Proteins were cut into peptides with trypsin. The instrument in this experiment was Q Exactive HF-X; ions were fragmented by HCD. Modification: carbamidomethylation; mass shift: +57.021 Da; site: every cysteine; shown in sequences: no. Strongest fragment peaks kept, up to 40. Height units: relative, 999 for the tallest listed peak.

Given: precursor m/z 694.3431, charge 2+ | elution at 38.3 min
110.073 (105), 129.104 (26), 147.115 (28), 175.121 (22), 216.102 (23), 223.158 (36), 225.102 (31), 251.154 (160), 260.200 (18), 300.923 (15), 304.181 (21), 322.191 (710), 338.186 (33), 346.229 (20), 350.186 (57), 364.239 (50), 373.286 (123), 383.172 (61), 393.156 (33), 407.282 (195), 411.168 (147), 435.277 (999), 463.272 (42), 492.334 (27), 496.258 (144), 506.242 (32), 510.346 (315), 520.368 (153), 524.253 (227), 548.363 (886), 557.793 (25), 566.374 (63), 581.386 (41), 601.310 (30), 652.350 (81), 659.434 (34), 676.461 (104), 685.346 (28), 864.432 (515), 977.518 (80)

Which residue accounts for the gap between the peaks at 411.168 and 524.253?
gap=113.085; residue=leucine or isoleucine (L/I); residue mass=113.084

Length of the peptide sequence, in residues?
Length: 13 residues.

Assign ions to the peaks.
175.12 [y1], 652.35 [y6], 864.43 [y8], 977.52 [y9], 557.79 [y10++], 601.31 [y11++], 411.17 [b4], 524.25 [b5], 393.16 [b4-H2O], 506.24 [b5-H2O], 383.17 [a4], 496.26 [a5], 338.19 [SHL internal], 110.07 [Imm-H]

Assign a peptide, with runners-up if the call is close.
1) GESHLPDGSFSVR, 99%

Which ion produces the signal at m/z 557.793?
At m/z 557.793: y10++, corresponding to the last 10 residues (HLPDGSFSVR), charge 2+.

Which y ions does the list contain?
y1, y6, y8, y9, y10 and y11.

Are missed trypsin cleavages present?
Zero.